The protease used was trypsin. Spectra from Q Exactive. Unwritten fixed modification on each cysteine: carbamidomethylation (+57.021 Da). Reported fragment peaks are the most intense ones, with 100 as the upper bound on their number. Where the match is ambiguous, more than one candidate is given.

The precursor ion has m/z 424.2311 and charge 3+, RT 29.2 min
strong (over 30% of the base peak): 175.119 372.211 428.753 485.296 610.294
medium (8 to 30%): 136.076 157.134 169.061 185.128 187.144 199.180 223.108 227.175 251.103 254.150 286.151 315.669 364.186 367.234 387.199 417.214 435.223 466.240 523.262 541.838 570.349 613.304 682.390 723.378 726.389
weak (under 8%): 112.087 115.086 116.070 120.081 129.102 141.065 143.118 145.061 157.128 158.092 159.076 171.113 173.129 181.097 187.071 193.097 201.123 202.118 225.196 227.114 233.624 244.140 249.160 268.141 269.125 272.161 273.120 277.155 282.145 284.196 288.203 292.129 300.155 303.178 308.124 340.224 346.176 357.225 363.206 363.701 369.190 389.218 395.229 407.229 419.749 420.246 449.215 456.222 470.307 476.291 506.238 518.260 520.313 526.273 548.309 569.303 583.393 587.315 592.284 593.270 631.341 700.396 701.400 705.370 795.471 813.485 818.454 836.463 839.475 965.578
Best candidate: AISYLISGYQR
ID confidence: 99%
Lower-ranked matches: nothing close
Modifications: none
Molecular formula: C58H91N15O17
Precursor error: -0.2 ppm
Share of listed intensity explained: 38%
Bonds covered: 9 of 10
Neutral mass: 1269.671 Da
Order taken from the database: A1-I2
Peaks accounted for:
y5	610.294
y1	175.119
a2	157.134
imm. Y	136.076
y4	523.262
b3-H2O	254.150
ISY internal	364.186
b2	185.128
b4-H2O	417.214
b4	435.223
y6	723.378
y2-NH3	286.151
y3	466.240
b3	272.161
y2	303.178
imm. R-NH3	112.087
y7	836.463
y1-NH3	158.092
a4	407.229
ISY-H2O internal	346.176
y5-NH3	593.270
y5-H2O	592.284
y6-H2O	705.370
b5	548.309
y4-NH3	506.238
SGY internal	308.124
y7-H2O	818.454
y3++	233.624
a5	520.313
y3-NH3	449.215